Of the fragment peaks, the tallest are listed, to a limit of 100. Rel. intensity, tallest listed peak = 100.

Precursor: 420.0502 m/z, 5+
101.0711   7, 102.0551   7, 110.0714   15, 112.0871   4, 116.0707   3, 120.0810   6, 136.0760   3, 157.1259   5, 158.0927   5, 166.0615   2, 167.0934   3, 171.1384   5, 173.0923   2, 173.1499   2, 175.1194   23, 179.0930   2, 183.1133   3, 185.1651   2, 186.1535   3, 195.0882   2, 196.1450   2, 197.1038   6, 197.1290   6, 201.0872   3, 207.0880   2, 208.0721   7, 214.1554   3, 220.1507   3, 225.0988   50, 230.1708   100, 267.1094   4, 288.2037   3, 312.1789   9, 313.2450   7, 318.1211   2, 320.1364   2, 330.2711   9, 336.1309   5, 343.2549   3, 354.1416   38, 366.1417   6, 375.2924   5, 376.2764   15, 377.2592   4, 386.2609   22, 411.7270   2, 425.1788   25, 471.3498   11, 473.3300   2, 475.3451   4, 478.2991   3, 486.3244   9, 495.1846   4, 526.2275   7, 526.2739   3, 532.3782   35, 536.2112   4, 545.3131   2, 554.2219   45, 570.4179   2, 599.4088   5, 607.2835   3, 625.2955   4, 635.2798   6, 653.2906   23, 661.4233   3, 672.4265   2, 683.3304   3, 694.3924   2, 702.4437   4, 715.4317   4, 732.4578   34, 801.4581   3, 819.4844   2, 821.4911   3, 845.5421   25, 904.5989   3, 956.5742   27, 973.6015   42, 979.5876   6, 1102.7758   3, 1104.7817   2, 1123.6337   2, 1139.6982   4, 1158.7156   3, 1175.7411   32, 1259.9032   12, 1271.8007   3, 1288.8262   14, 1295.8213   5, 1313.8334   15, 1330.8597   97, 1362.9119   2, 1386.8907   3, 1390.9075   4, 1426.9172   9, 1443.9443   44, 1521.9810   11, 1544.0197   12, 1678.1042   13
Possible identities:
#1 SHEAEVLK(tmt)QLAEK(tmt)R	confident
Mods: a TMT 6/10/11-plex tag on K8 and a TMT 6/10/11-plex tag on K13
Monoisotopic mass: 2095.2155 Da
Intensity explained: 70%
Cleavages seen: 12 of 13
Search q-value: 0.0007
Protein: Stathmin (STMN1, P16949)
Neutral mass: 2095.215 Da
Stretches of unproven order: S1-H2
Ions assigned: 101.0711 imm(Q), 102.0551 imm(E), 110.0714 imm(H), 112.0871 imm(R-NH3), 158.0927 y1-NH3, 173.0923 int EA-CO, 175.1194 y1, 197.1038 a2, 201.0872 int EA, 207.0880 b2-H2O, 225.0988 b2, 230.1708 whole tag, 267.1094 int HE, 336.1309 b3-H2O, 354.1416 b3, 425.1788 b4, 471.3498 int LK(tmt), 478.2991 y6-H2O^2, 486.3244 int K(tmt)Q, 526.2275 a5, 532.3782 y2, 536.2112 b5-H2O, 554.2219 b5, 570.4179 int VLK(tmt), 599.4088 int LK(tmt)Q, 625.2955 a6, 635.2798 b6-H2O, 653.2906 b6, 661.4233 y3, 715.4317 y4-NH3, 732.4578 y4, 845.5421 y5, 956.5742 y6-NH3, 973.6015 y6, 1123.6337 b8, 1313.8334 y7-NH3, 1330.8597 y7, 1426.9172 y8-NH3, 1443.9443 y8

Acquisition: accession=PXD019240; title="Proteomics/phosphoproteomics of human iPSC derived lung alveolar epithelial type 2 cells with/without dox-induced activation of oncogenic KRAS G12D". Organism(s): Homo sapiens. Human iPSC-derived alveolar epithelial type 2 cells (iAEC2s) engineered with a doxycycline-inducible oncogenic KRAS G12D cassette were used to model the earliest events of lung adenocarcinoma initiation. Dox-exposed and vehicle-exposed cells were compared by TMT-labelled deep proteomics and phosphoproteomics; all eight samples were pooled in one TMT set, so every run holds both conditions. The sample: strain: iPSC line with NKX2-1 GFP and SFTPC tdTomato reporters; material: iPSC-derived alveolar epithelial type 2 cells; genotype: doxycycline-inducible KRAS G12D in AAVS1; extract: whole proteome; tmt mix: doxycycline vs vehicle. For digestion, trypsin was used. Recorded on Q Exactive HF-X. The software merged each recognised isotope cluster into one peak at charge 1.